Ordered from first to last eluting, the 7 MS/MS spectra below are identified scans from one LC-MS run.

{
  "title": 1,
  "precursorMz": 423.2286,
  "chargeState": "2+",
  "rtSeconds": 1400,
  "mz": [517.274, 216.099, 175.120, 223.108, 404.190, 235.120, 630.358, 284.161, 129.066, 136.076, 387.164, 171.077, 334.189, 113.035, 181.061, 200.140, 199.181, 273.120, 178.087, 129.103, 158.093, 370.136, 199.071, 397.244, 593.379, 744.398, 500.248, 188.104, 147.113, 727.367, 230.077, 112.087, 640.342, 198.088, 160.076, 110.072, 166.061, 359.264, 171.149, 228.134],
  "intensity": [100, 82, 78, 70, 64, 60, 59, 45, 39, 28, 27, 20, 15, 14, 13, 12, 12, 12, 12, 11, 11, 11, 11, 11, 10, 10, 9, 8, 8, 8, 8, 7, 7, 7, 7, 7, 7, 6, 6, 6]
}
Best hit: TNIINDR [almost certain]
Mods: none
Theoretical neutral mass: 844.4403 Da
Explained intensity: 54%
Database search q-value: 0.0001
What each peak is:
m/z 175.120: y1
m/z 404.190: y3
m/z 517.274: y4
m/z 630.358: y5
m/z 744.398: y6
m/z 216.099: b2
m/z 158.093: y1-NH3
m/z 273.120: y2-NH3
m/z 387.164: y3-NH3
m/z 500.248: y4-NH3
m/z 198.088: b2-H2O
m/z 199.071: b2-NH3
m/z 188.104: a2
m/z 200.140: internal NI-CO
m/z 228.134: internal NI
m/z 230.077: internal ND
m/z 112.087: Imm-R-NH3

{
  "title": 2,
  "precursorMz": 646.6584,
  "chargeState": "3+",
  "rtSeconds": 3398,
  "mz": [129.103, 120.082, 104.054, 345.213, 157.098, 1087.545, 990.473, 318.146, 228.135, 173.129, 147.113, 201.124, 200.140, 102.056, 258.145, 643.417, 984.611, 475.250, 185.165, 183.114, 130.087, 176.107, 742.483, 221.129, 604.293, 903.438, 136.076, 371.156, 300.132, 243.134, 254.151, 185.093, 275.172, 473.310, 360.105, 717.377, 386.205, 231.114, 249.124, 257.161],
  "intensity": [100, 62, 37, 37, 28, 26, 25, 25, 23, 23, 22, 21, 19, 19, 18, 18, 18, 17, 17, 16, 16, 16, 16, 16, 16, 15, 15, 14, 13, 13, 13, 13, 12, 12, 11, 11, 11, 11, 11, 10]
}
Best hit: FTSIIASMPSGEIEAEQK [almost certain]
Mods: none
Theoretical neutral mass: 1936.9452 Da
Explained intensity: 70%
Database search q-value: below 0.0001
What each peak is:
m/z 147.113: y1
m/z 275.172: y2
m/z 475.250: y4
m/z 604.293: y5
m/z 717.377: y6
m/z 903.438: y8
m/z 990.473: y9
m/z 249.124: b2
m/z 129.103: y1-H2O
m/z 130.087: y1-NH3
m/z 257.161: y2-H2O
m/z 258.145: y2-NH3
m/z 386.205: y3-H2O
m/z 231.114: b2-H2O
m/z 318.146: b3-H2O
m/z 221.129: a2
m/z 157.098: internal PS-CO
m/z 173.129: internal SI-CO
m/z 183.114: internal SI-H2O
m/z 185.093: internal PS
m/z 201.124: internal SI
m/z 243.134: internal EI
m/z 371.156: internal PSGE
m/z 102.056: Imm-E
m/z 104.054: Imm-M
m/z 120.082: Imm-F

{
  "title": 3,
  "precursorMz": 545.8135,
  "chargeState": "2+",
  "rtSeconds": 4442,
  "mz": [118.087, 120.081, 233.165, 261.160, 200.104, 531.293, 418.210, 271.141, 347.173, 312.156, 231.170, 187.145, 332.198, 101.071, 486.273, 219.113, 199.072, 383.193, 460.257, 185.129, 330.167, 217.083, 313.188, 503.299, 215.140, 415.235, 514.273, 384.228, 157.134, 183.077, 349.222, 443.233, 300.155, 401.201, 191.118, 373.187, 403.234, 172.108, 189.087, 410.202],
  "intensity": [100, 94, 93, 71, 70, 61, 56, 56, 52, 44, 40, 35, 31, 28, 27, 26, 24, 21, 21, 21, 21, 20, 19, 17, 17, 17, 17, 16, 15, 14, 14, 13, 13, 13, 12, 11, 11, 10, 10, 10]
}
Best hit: IFAQALDTLV [almost certain]
Mods: none
Theoretical neutral mass: 1089.6070 Da
Explained intensity: 89%
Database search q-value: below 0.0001
What each peak is:
m/z 118.087: y1
m/z 231.170: y2
m/z 261.160: b2
m/z 332.198: b3
m/z 460.257: b4
m/z 531.293: b5
m/z 443.233: b4-NH3
m/z 233.165: a2
m/z 503.299: a5
m/z 157.134: internal AL-CO
m/z 172.108: internal AQ-CO
m/z 185.129: internal AL
m/z 187.145: internal TL-CO
m/z 189.087: internal DT-CO
m/z 191.118: internal FA-CO
m/z 199.072: internal DT-H2O
m/z 200.104: internal AQ
m/z 215.140: internal TL
m/z 217.083: internal DT
m/z 219.113: internal FA
m/z 271.141: internal AQA
m/z 300.155: internal ALD
m/z 312.156: internal LDT-H2O
m/z 313.188: internal QAL
m/z 330.167: internal LDT
m/z 347.173: internal FAQ
m/z 384.228: internal AQAL
m/z 401.201: internal ALDT
m/z 418.210: internal FAQA
m/z 101.071: Imm-Q
m/z 120.081: Imm-F

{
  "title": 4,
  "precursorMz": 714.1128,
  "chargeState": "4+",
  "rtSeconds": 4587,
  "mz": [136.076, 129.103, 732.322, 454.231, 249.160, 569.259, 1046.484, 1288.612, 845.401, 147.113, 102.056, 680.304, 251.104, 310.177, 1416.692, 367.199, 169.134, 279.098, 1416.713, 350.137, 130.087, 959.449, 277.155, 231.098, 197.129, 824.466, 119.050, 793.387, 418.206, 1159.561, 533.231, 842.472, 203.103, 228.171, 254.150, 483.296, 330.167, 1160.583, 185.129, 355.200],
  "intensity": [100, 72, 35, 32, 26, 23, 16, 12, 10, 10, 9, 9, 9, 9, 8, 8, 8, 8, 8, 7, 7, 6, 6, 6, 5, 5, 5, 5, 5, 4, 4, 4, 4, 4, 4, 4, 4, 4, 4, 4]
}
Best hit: YLKPVGTTEADYVKEISNLYDSGYK [almost certain]
Mods: none
Theoretical neutral mass: 2852.4120 Da
Explained intensity: 89%
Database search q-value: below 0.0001
What each peak is:
m/z 147.113: y1
m/z 310.177: y2
m/z 367.199: y3
m/z 454.231: y4
m/z 569.259: y5
m/z 732.322: y6
m/z 845.401: y7
m/z 959.449: y8
m/z 1046.484: y9
m/z 1159.561: y10
m/z 1288.612: y11
m/z 1416.692: y12
m/z 277.155: b2
m/z 129.103: y1-H2O
m/z 130.087: y1-NH3
m/z 842.472: b8-H2O
m/z 249.160: a2
m/z 169.134: internal PV-CO
m/z 197.129: internal PV
m/z 203.103: internal TT
m/z 228.171: internal VK
m/z 231.098: internal TE
m/z 251.104: internal DY-CO
m/z 254.150: internal PVG
m/z 279.098: internal DY
m/z 350.137: internal ADY
m/z 355.200: internal PVGT
m/z 102.056: Imm-E
m/z 136.076: Imm-Y
Probably co-isolated: TDIAIALDC(+57.02)ASSELFDEGGR (3+, m/z 714.00): b3 330.167, y4 418.206, y5 533.231, y6 680.304, y7 793.387

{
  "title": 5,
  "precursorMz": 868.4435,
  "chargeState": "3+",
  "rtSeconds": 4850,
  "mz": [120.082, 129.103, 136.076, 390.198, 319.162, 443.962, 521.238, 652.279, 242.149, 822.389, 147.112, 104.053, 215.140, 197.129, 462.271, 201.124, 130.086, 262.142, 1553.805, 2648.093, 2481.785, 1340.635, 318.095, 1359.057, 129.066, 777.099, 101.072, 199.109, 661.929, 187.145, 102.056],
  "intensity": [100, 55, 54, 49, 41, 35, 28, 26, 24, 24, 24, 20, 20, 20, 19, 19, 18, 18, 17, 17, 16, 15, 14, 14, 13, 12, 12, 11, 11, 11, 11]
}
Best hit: GALTGIVRPEETTVEEVGLMMAGDK [highly likely]
Mods: none
Theoretical neutral mass: 2602.2982 Da
Explained intensity: 59%
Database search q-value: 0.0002
What each peak is:
m/z 147.112: y1
m/z 262.142: y2
m/z 319.162: y3
m/z 390.198: y4
m/z 521.238: y5
m/z 652.279: y6
m/z 822.389: y8
m/z 129.066: b2
m/z 242.149: b3
m/z 1553.805: b15
m/z 129.103: y1-H2O
m/z 130.086: y1-NH3
m/z 101.072: a2
m/z 187.145: internal LT-CO
m/z 197.129: internal LT-H2O
m/z 201.124: internal TV
m/z 215.140: internal LT
m/z 102.056: Imm-E
m/z 104.053: Imm-M

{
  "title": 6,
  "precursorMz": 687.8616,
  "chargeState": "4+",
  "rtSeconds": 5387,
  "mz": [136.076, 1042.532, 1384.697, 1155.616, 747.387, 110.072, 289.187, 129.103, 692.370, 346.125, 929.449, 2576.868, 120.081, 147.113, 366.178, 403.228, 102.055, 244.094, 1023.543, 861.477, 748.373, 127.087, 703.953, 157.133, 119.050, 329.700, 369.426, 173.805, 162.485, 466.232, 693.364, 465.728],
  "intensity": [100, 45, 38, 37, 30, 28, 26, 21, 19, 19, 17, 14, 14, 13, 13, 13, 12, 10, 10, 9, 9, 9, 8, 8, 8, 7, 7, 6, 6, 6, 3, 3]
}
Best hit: VEHPISHELLIDVNEYITDEIAAK [highly likely]
Mods: none
Theoretical neutral mass: 2747.4018 Da
Explained intensity: 70%
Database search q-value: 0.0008
What each peak is:
m/z 147.113: y1
m/z 289.187: y3
m/z 747.387: y7
m/z 1023.543: y9
m/z 366.178: b3
m/z 929.449: b8
m/z 1042.532: b9
m/z 1155.616: b10
m/z 692.370: b12++
m/z 129.103: y1-H2O
m/z 244.094: internal NE
m/z 346.125: internal TDE
m/z 102.055: Imm-E
m/z 110.072: Imm-H
m/z 136.076: Imm-Y

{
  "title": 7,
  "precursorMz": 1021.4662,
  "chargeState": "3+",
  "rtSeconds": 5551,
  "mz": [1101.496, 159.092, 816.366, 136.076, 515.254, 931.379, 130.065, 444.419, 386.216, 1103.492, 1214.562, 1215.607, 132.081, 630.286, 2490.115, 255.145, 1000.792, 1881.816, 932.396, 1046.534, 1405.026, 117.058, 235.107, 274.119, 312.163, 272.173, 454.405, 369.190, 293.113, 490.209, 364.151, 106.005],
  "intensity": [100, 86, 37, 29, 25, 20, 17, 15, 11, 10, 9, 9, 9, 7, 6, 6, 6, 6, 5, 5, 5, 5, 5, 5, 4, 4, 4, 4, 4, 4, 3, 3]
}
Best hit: YAAEYETNLYDTLDWLGIDWDEGGPR [highly likely]
Mods: none
Theoretical neutral mass: 3061.3618 Da
Explained intensity: 76%
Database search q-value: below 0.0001
What each peak is:
m/z 272.173: y2
m/z 386.216: y4
m/z 515.254: y5
m/z 630.286: y6
m/z 816.366: y7
m/z 931.379: y8
m/z 1101.496: y10
m/z 1214.562: y11
m/z 235.107: b2
m/z 255.145: y2-NH3
m/z 312.163: y3-NH3
m/z 369.190: y4-NH3
m/z 293.113: internal EY
m/z 364.151: internal AEY
m/z 136.076: Imm-Y
m/z 159.092: Imm-W

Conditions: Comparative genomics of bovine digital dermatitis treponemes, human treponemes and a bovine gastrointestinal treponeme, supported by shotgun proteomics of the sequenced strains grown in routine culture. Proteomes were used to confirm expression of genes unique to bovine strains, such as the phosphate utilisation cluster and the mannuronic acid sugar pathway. Experimental condition: material: cell pellet. Proteins were cut into peptides with trypsin. MS used: Q Exactive.